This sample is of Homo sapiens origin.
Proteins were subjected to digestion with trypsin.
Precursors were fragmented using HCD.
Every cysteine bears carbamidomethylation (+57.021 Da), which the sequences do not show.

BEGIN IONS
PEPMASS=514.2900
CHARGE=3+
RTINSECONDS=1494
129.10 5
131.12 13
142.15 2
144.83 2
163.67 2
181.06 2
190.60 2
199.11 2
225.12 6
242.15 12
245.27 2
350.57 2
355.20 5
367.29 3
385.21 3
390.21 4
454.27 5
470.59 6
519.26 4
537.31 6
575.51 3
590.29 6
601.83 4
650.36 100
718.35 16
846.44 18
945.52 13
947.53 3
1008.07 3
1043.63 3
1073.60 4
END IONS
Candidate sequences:
* IQPEKVKQAENTR [90%]
Modifications: none; Precursor mass error: +7.3 ppm; Bonds covered: 9 of 12; Protein match: Zinc finger and BTB domain-containing protein 44 (ZBTB44, Q8NCP5); Organism: Homo sapiens
Explained peaks: {"b2-NH3": 225.12, "b2": 242.15, "internal-PEK": 355.20, "y3": 390.21, "y4": 519.26, "y9^2": 537.31, "y5": 590.29, "y10^2": 601.83, "y11^2": 650.36, "y6": 718.35, "y7": 846.44, "y8": 945.52, "y9": 1073.60}